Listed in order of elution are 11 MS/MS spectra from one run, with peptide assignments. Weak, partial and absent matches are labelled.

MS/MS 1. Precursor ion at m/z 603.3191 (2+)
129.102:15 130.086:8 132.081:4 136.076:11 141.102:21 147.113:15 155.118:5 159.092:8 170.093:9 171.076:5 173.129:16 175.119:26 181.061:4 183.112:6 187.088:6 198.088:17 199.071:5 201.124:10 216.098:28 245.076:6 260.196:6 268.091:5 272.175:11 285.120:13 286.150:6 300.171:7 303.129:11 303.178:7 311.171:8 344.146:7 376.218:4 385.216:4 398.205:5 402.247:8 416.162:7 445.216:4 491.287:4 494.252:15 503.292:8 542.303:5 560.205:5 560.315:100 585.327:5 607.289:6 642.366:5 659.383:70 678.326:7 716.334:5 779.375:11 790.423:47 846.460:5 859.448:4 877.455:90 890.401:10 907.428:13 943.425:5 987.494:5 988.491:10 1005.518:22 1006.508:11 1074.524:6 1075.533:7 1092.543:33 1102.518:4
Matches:
  ISQSMVGTVQR: 99%
Modifications: none
Elemental formula: C49H88N16O17S
Protein match: tRNA-2-methylthio-N(6)-dimethylallyladenosine synthase (miaB, Q1LR87)
Precursor neutral mass: 1204.624 Da
Ion assignments: 173.13 = a2+; 175.12 = y1+; 183.11 = b2-H2O+; 198.09 = internal SQ-H2O; 201.12 = b2+; 216.10 = internal SQ; 285.12 = internal SQS-H2O; 286.15 = y2-NH3+; 303.13 = internal SQS; 303.18 = y2+; 311.17 = b3-H2O+; 385.22 = y3-NH3+; 398.21 = b4-H2O+; 402.25 = y3+; 494.25 = y9-H2O++; 503.29 = y4+; 542.30 = y5-H2O+; 560.32 = y5+; 659.38 = y6+; 790.42 = y7+; 859.45 = y8-H2O+; 877.46 = y8+; 987.49 = y9-H2O+; 988.49 = y9-NH3+; 1005.52 = y9+; 1092.54 = y10+

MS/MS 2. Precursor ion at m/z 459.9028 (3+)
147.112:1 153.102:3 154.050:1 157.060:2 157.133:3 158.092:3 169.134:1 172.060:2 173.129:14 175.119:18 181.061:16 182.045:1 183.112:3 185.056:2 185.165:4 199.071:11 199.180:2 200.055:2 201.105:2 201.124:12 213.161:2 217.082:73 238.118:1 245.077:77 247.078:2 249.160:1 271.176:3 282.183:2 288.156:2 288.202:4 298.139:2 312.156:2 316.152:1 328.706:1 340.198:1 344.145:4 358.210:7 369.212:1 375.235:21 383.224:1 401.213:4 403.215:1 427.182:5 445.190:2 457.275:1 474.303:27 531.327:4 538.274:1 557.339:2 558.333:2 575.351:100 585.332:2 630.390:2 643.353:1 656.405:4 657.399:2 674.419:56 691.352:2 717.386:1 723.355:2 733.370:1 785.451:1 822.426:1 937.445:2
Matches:
  VLPMDVANHPER: 90%
Modifications: none
Elemental formula: C59H96N18O18S
Protein match: Serine/threonine protein phosphatase (Rmet_0853, Q1LQ37)
Precursor neutral mass: 1376.687 Da
Ion assignments: 158.09 = y1-NH3+; 175.12 = y1+; 185.17 = a2+; 213.16 = b2+; 401.21 = y3+; 538.27 = y4+; 723.36 = y6+; 822.43 = y7+; 937.45 = y8+
Likely co-fragmented peptide: DEVTVSLR (2+), giving 245.08 = b2+; 288.20 = y2+; 344.15 = b3+; 375.24 = y3+; 445.19 = b4+; 474.30 = y4+; 575.35 = y5+; 674.42 = y6+

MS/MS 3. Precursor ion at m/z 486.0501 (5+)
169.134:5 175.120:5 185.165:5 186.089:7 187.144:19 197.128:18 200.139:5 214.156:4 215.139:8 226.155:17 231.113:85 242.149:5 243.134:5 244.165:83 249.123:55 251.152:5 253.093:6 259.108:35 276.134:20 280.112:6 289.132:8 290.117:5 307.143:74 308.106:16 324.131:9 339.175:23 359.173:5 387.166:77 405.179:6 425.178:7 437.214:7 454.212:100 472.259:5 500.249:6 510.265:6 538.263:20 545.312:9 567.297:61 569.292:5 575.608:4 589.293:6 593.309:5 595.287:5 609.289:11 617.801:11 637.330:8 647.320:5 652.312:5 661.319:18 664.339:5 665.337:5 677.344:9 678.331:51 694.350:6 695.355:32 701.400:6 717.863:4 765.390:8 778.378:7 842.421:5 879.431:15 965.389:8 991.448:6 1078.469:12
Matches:
  LTADHLVGANLSGHDSHGVGMIPK: 90%
Modifications: none
Elemental formula: C104H168N32O33S
Protein match: Hydroxyacid dehydrogenase (ybiC, Q1LMV9)
Precursor neutral mass: 2425.214 Da
Ion assignments: 187.14 = a2+; 197.13 = b2-H2O+; 215.14 = b2+; 226.16 = y2-H2O+; 244.17 = y2+; 324.13 = internal ADH; 425.18 = internal TADH; 437.21 = internal ADHL; 510.27 = a5+; 538.26 = b5+; 545.31 = y5+; 589.29 = y11++; 609.29 = y12-NH3++; 617.80 = y12++; 652.31 = y13-H2O++; 661.32 = y13++; 701.40 = y7+; 717.86 = y14++
Likely co-fragmented peptide: EFQIFC[+57.0215]K (2+), giving 307.14 = y2+; 405.18 = b3+; 454.21 = y3+; 567.30 = y4+; 695.36 = y5+; 842.42 = y6+

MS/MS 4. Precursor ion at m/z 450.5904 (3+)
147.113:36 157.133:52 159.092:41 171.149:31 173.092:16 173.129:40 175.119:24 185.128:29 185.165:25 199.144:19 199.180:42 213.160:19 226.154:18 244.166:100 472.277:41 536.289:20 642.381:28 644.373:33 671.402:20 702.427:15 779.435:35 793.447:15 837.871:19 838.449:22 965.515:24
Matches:
  IATVWHGLVEPK: 99%
Modifications: none
Elemental formula: C64H100N16O16
Protein match: Phosphatidylserine decarboxylase proenzyme (psd, Q1LFU3)
Precursor neutral mass: 1348.749 Da
Ion assignments: 147.11 = y1+; 157.13 = a2+; 159.09 = immonium W; 173.09 = internal AT; 185.13 = b2+; 185.17 = internal LV-CO; 213.16 = internal LV; 226.15 = y2-H2O+; 244.17 = y2+; 472.28 = y4+; 642.38 = y6+; 779.44 = y7+; 965.52 = y8+

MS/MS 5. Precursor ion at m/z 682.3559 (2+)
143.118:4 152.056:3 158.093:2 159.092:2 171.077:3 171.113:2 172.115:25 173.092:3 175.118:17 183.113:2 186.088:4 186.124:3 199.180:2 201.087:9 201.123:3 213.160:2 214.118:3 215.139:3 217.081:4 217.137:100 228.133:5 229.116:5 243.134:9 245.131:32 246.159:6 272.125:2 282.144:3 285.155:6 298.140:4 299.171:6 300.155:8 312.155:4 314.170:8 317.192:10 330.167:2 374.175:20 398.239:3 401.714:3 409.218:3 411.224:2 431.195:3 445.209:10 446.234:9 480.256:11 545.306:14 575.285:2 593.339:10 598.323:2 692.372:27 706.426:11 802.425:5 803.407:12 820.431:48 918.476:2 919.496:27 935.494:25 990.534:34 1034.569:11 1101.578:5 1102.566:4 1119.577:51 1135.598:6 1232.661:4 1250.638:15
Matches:
  MIEAVQFVEAAR: 99%
Modifications: none
Elemental formula: C60H98N16O18S
Protein match: Phosphonopyruvate decarboxylase (ppd, Q1LMD8)
Precursor neutral mass: 1362.697 Da
Ion assignments: 143.12 = internal AV-CO; 158.09 = y1-NH3+; 171.11 = internal AV; 173.09 = internal EA-CO; 175.12 = y1+; 201.09 = internal EA; 201.12 = internal VE-CO; 215.14 = internal IE-CO; 217.14 = a2+; 228.13 = internal VQ; 229.12 = internal VE; 243.13 = internal IE; 245.13 = b2+; 246.16 = y2+; 272.13 = internal EAA; 282.14 = internal EAV-H2O; 299.17 = internal AVQ; 300.16 = internal EAV; 314.17 = internal IEA; 317.19 = y3+; 374.18 = b3+; 401.71 = y7-H2O++; 445.21 = b4+; 446.23 = y4+; 545.31 = y5+; 692.37 = y6+; 802.43 = y7-H2O+; 803.41 = y7-NH3+; 820.43 = y7+; 918.48 = b8+; 919.50 = y8+; 990.53 = y9+; 1101.58 = y10-H2O+; 1119.58 = y10+; 1232.66 = y11+

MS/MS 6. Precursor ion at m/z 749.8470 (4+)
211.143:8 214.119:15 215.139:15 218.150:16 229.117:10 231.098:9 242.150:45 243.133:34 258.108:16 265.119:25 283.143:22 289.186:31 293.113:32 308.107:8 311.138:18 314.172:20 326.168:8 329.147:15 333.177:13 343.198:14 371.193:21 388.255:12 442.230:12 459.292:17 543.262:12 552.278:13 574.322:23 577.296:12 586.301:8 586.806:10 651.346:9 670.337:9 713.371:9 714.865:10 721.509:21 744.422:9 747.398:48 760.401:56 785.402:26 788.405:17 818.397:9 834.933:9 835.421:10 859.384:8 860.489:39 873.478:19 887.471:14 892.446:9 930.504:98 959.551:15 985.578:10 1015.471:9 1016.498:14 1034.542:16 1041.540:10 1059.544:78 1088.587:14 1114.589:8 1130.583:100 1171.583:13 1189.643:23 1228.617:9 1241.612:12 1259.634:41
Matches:
  YEVGLFC[+57.0215]NDDDVAAAQGHFVHVYVDR: 90%
Modifications: carbamidomethylation on C7
Elemental formula: C133H190N36O42S
Protein match: Thioesterase superfamily (Rmet_1202, Q1LP38)
Precursor neutral mass: 2995.359 Da
Ion assignments: 265.12 = a2+; 293.11 = b2+; 552.28 = y4+; 577.30 = y9-H2O++; 586.30 = y9++; 586.81 = y9++ M+1; 651.35 = y5+; 670.34 = y11-NH3++; 785.40 = y14++; 788.41 = y6+; 834.93 = y15++; 887.47 = y7+; 892.45 = y16++; 1034.54 = y8+; 1228.62 = y10+

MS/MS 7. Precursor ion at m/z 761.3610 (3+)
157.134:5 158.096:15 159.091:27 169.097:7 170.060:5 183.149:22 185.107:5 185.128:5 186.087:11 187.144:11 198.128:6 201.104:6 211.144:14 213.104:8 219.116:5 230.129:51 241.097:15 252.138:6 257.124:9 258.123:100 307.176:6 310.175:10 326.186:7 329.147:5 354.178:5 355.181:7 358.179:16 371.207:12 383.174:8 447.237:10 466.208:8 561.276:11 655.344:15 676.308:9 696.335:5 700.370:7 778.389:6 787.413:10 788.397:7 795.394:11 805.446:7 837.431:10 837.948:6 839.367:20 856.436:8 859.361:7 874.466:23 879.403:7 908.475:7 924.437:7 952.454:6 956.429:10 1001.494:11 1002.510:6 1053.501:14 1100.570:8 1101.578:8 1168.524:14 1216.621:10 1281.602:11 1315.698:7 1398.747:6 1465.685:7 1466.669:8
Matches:
  WALPGPM[+15.9949]TMIDTLYDNHYK: 50%
  WALPGPMTM[+15.9949]IDTLYDNHYK: 50%
Protein match: 5-methyltetrahydropteroyltriglutamate-homocysteine methyltransferase (metE, Q1LD42)
Precursor neutral mass: 2281.061 Da
Ion assignments (best match): 157.13 = internal AL-CO; 159.09 = immonium W; 183.15 = internal LP-CO; 185.13 = internal AL; 211.14 = internal LP; 230.13 = a2+; 258.12 = b2+; 310.18 = y2+; 371.21 = b3+; 447.24 = y3+; 561.28 = y4+; 676.31 = y5+; 839.37 = y6+; 879.40 = y14++; 924.44 = y16-CH4SO++; 952.45 = y7+; 956.43 = y16++; 1053.50 = y8+; 1168.52 = y9+; 1281.60 = y10+

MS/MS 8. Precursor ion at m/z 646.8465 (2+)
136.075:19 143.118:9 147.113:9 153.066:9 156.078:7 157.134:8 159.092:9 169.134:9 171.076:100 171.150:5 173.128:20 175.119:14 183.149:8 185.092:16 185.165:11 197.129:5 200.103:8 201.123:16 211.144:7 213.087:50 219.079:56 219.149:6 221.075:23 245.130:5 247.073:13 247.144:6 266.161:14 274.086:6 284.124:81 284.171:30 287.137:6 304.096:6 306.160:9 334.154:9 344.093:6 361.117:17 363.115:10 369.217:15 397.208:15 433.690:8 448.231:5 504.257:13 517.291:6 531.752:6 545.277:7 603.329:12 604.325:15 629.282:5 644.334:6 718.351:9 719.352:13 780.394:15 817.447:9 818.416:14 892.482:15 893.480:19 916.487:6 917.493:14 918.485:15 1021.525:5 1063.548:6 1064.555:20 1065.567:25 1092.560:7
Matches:
  SLAQLLEESFR: 90%
Modifications: none
Elemental formula: C57H93N15O19
Protein match: Long-chain-fatty-acid--CoA ligase (fadD, Q1LIK6)
Precursor neutral mass: 1291.678 Da
Ion assignments: 173.13 = a2+; 175.12 = y1+; 201.12 = b2+; 334.15 = y5++; 603.33 = y10++; 780.39 = y6+; 893.48 = y7+; 1021.53 = y8+; 1092.56 = y9+

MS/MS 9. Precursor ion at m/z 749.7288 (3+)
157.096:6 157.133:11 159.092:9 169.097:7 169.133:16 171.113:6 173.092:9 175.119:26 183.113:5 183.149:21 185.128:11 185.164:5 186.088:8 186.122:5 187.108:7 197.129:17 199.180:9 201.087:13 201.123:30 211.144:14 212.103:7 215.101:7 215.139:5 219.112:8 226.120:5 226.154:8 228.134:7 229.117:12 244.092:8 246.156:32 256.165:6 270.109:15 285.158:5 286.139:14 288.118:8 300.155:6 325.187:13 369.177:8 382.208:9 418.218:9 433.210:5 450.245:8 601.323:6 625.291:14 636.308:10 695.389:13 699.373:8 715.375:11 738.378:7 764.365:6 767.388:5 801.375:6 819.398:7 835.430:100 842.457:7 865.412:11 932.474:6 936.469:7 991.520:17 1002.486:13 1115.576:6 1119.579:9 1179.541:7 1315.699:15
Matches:
  AESVFGVEIPVQGVPLYTDAR: 99%
Modifications: none
Elemental formula: C102H159N25O32
Protein match: Acetylornithine deacetylase/succinyl-diaminopimelate desuccinylase related protein (Rmet_3442, Q1LHR2)
Precursor neutral mass: 2246.165 Da
Ion assignments: 157.10 = internal GV; 169.10 = internal SV-H2O; 169.13 = internal PV-CO; 173.09 = a2+; 175.12 = y1+; 183.15 = internal IP-CO; 186.09 = internal QG; 187.11 = internal SV; 197.13 = internal PV; 201.09 = b2+; 201.12 = internal VE-CO; 211.14 = internal IP; 228.13 = internal VQ; 229.12 = internal VE; 246.16 = y2+; 270.11 = b3-H2O+; 286.14 = internal GVE; 288.12 = b3+; 325.19 = internal PVQ; 369.18 = b4-H2O+; 382.21 = internal PVQG; 418.22 = y7++; 433.21 = internal FGVE; 625.29 = y5+; 738.38 = y6+; 801.38 = b8-H2O+; 835.43 = y7+; 932.47 = b9+; 991.52 = y9+; 1119.58 = y10+; 1315.70 = y12+

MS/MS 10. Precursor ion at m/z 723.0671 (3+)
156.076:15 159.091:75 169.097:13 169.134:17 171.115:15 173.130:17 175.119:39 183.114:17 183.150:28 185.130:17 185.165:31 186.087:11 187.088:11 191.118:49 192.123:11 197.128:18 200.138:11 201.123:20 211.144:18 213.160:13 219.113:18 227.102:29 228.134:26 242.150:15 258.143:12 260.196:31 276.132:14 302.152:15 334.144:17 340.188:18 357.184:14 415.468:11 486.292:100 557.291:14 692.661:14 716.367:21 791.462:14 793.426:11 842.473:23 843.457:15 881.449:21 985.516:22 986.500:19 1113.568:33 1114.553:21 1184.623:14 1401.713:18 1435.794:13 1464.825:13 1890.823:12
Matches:
  AFDAVRPVEQVLGWIPELK: 90%
Modifications: none
Elemental formula: C102H159N25O27
Protein match: D-lactate dehydrogenase (Cytochrome), FAD-binding domain protein (Rmet_5632, Q1LBI5)
Precursor neutral mass: 2166.179 Da
Ion assignments: 159.09 = immonium W; 191.12 = a2+; 192.12 = a2+ M+1; 219.11 = b2+; 260.20 = y2+; 334.14 = b3+; 340.19 = internal IPE; 486.29 = y4+; 557.29 = b10++; 842.47 = y7+; 985.52 = b9+; 1113.57 = b10+

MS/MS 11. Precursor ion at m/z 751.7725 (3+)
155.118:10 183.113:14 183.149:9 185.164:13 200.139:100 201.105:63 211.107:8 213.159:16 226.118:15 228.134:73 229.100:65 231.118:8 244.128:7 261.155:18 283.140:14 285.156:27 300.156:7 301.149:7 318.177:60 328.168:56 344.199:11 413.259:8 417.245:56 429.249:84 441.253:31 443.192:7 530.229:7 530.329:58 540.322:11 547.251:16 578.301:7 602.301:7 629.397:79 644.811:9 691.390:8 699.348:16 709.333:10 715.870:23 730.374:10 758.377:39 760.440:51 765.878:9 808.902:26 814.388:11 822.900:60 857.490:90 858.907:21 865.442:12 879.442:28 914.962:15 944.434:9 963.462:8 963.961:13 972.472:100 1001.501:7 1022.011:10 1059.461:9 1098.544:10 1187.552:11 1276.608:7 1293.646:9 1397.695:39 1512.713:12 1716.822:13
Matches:
  TKPVLSQSDLPIGILLAAGFGR: 60%
Precursor neutral mass: 2252.296 Da
Ion assignments: 578.30 = y6+; 691.39 = y7+

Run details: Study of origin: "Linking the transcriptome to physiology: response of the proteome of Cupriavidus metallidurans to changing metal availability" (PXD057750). Source species: Cupriavidus metallidurans CH34. Proteolysis was carried out with trypsin. Recorded with HCD fragmentation (instrument: Orbitrap Exploris 480).